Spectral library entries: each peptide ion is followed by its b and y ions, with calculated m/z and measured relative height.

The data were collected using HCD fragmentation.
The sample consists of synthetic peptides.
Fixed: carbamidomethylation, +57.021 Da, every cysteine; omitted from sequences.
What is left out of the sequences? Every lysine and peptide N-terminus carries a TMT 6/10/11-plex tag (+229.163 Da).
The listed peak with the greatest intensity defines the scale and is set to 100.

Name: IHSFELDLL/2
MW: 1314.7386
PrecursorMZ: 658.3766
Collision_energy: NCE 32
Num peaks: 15
132.102 1 y1
245.186 5 y2
343.254 3 b1
357.710 5 b4²⁺
422.232 36 b5²⁺
478.774 11 b6²⁺
480.313 6 b2
536.287 100 b7²⁺
567.345 5 b3
592.829 4 b8²⁺
602.340 1 y5
714.414 4 b4
843.456 7 b5
956.540 2 b6
1071.567 10 b7

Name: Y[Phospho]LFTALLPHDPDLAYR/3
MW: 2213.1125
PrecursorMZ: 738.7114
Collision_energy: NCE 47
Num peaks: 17
175.119 34 y1
338.182 7 y2
409.219 9 y3
473.200 55 b1
493.738 3 y8²⁺
522.303 76 y4
586.284 57 b2
637.330 4 y5
733.352 42 b3
734.383 100 y6
834.400 26 b4
849.410 8 y7
905.437 24 b5
986.469 2 y8
1018.521 9 b6
1083.522 4 y9
1131.605 1 b7

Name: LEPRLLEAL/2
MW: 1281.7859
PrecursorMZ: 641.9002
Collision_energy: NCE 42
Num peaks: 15
132.102 19 y1
203.139 13 y2
332.182 2 y3
343.254 40 b1
363.229 27 b4²⁺
419.771 6 b5²⁺
472.297 100 b2
476.313 7 b6²⁺
540.834 24 b7²⁺
569.350 4 b3
576.353 3 b8²⁺
714.451 2 y6
811.504 81 y7
940.546 8 y8
1080.661 2 b7

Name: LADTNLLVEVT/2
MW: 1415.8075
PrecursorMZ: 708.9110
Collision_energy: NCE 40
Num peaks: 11
120.066 6 y1
219.134 5 y2
343.254 7 b1
414.291 5 b2
529.318 18 b3
630.366 10 b4
744.409 100 b5
857.493 62 b6
970.577 19 b7
1069.646 2 b8
1198.688 1 b9

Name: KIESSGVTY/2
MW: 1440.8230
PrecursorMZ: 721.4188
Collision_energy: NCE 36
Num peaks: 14
182.081 18 y1
283.129 19 y2
458.797 13 b4²⁺
502.313 20 b5²⁺
530.824 100 b6²⁺
580.358 32 b7²⁺
587.428 13 b1
630.882 11 b8²⁺
700.512 5 b2
829.555 8 b3
916.587 4 b4
1003.619 9 b5
1060.640 27 b6
1159.709 7 b7

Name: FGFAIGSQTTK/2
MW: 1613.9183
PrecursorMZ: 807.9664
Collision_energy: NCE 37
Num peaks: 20
376.276 44 y1
377.239 37 b1
434.260 41 b2
477.323 33 y2
578.371 30 y3
581.328 73 b3
652.366 100 b4
706.430 15 y4
765.450 41 b5
793.462 19 y5
822.471 21 b6
850.483 77 y6
909.503 14 b7
963.567 31 y7
1034.604 26 y8
1037.562 17 b8
1138.609 9 b9
1181.673 7 y9
1238.694 24 y10
1239.657 11 b10

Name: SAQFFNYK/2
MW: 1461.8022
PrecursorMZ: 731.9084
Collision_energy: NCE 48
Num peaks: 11
317.202 100 b1
376.276 39 y1
388.239 81 b2
516.298 100 b3
539.339 19 y2
653.382 10 y3
663.366 25 b4
800.450 5 y4
810.435 7 b5
924.478 6 b6
947.519 2 y5